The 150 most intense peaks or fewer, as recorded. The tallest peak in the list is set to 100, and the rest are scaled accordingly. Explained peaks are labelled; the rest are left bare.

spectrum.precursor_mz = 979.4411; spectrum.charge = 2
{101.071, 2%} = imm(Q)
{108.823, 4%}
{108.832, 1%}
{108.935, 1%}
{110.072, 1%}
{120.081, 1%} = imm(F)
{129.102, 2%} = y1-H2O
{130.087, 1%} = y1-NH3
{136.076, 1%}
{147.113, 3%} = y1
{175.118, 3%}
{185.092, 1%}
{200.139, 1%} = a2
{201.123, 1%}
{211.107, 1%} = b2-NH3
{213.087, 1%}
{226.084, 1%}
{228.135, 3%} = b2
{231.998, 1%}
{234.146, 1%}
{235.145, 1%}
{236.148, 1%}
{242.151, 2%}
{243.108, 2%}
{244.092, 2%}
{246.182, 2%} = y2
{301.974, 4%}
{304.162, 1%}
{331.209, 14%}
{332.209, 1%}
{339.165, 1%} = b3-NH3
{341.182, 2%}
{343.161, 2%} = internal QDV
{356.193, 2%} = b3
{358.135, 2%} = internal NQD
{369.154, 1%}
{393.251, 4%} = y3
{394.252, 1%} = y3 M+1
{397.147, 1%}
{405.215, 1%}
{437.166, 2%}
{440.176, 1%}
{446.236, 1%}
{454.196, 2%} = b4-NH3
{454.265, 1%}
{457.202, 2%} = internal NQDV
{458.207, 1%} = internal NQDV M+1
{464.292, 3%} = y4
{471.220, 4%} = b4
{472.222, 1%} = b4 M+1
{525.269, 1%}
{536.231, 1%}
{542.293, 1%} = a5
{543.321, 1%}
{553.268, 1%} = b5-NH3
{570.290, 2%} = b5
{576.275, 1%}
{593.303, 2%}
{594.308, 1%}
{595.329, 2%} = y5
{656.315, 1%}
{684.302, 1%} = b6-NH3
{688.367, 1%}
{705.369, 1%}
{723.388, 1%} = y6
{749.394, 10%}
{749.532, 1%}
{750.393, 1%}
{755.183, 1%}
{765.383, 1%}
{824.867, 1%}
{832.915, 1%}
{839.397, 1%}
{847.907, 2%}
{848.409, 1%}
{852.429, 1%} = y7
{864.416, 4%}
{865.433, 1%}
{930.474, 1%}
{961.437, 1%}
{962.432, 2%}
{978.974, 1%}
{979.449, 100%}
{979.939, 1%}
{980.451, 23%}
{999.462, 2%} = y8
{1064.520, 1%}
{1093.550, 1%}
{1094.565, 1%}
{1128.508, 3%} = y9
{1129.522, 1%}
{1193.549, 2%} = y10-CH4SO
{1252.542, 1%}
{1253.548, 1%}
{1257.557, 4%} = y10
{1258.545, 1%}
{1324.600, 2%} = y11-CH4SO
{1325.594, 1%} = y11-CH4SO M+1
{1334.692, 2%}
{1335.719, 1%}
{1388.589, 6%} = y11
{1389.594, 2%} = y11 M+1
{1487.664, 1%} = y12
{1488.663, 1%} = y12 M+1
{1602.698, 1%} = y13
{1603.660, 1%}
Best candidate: LNQDVMEEM[Oxidation]EQMAFVK (99%)
Mods: oxidation on M9 | Elemental formula: C82H132N20O29S3 | Calculated monoisotopic mass: 1956.8631 Da | Error: +2.3 ppm | Bond coverage: 14 of 15 | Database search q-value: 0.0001 | Precursor neutral mass: 1956.868 Da | Residues the ladder does not order: L1-N2

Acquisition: The sample is from Arabidopsis thaliana. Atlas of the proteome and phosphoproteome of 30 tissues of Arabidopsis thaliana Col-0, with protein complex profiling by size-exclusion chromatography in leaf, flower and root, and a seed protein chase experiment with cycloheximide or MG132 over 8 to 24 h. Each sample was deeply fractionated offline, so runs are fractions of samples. Sample conditions: strain: Columbia-0; genotype: wild type. Proteolytic enzyme: trypsin. Precursors were fragmented using HCD; instrument: Q Exactive HF.